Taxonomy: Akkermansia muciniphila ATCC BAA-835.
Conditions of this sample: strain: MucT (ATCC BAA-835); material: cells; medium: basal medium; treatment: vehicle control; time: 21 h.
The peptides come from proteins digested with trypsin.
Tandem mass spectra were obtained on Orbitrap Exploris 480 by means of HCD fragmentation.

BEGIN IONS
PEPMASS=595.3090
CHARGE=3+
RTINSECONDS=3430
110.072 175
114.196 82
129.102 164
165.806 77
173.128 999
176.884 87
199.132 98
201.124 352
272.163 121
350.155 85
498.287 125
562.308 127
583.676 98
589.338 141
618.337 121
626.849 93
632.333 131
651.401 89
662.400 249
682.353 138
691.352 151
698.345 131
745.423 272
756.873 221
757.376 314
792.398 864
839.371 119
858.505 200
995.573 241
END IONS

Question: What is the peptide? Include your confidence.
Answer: SLAMEEGAHLLGRTEIG, probable

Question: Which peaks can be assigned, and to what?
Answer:
110.072	imm. H
173.128	a2
201.124	b2
272.163	b3
498.287	y9²⁺
562.308	y11²⁺
632.333	y6
682.353	y13-H2O²⁺
691.352	y13²⁺
745.423	y7
756.873	y14²⁺
757.376	y14²⁺ isotope
792.398	y15²⁺
858.505	y8
995.573	y9

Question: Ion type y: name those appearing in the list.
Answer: y6, y7, y8, y9, y11, y13, y14 and y15.

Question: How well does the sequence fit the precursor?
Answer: Calculated m/z: 595.3051; error: +6.6 ppm.

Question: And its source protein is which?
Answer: Polymer-forming cytoskeletal protein (Amuc_1317, B2URQ6), residues 90 to 106.

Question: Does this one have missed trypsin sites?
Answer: The chain stayed uncut after R13, which makes 1.